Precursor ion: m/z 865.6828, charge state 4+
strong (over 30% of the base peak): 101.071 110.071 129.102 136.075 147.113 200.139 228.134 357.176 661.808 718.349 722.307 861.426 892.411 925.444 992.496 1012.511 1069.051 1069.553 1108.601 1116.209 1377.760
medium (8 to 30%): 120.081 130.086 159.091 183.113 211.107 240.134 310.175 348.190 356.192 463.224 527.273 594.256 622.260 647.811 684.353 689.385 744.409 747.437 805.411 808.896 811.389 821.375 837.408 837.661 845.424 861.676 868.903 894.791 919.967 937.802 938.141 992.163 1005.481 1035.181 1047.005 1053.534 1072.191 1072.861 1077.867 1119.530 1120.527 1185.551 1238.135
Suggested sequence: LNEQYEHASIHLWDLLEGKEKPVC[Carbamidomethyl]GTTYK with an M+1 precursor
Posterior probability: 0.90
Not ruled out: none found
Theoretical neutral mass: 3457.6976 Da | Explained intensity: 58% | Backbone bonds with an ion: 16 of 28 | Protein: Caprin-1 (CAPRIN1, Q14444) | Taxon: Homo sapiens | Order taken from the database: L1-N2, H7-I10, L16-E17, G18-E20, P22-T27
Peaks accounted for:
| m/z | ion |
|---|---|
| 925.44 | y8 |
| 661.81 | b11²⁺ |
| 228.13 | b2 |
| 1012.51 | y17²⁺ |
| 129.10 | y1-H2O |
| 110.07 | imm H |
| 136.08 | imm Y |
| 992.50 | y25³⁺+i |
| 1069.55 | y18²⁺+i |
| 718.35 | b12²⁺ |
| 147.11 | y1 |
| 357.18 | b3 |
| 101.07 | imm Q |
| 1069.05 | y18²⁺ |
| 200.14 | a2 |
| 938.14 | y24³⁺+i |
| 684.35 | y12²⁺ |
| 1185.55 | b10 |
| 1077.87 | y27³⁺ |
| 992.16 | y25³⁺ |
| 211.11 | b2-NH3 |
| 845.42 | b21³⁺ |
| 868.90 | b14²⁺ |
| 463.22 | y8²⁺ |
| 894.79 | y23³⁺ |
| 310.18 | y2 |
| 805.41 | y14²⁺ |
| 811.39 | b13²⁺ |
| 527.27 | y9²⁺ |
| 937.80 | y24³⁺ |
| 130.09 | y1-NH3 |
| 1053.53 | y9 |
| 159.09 | imm W |

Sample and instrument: Species: Homo sapiens. Sample details: method: strong cation exchange fractionation; extract: strong cation exchange peptide fraction; fraction: SCX fraction X. The digest was prepared with trypsin. Tandem mass spectra were obtained by HCD.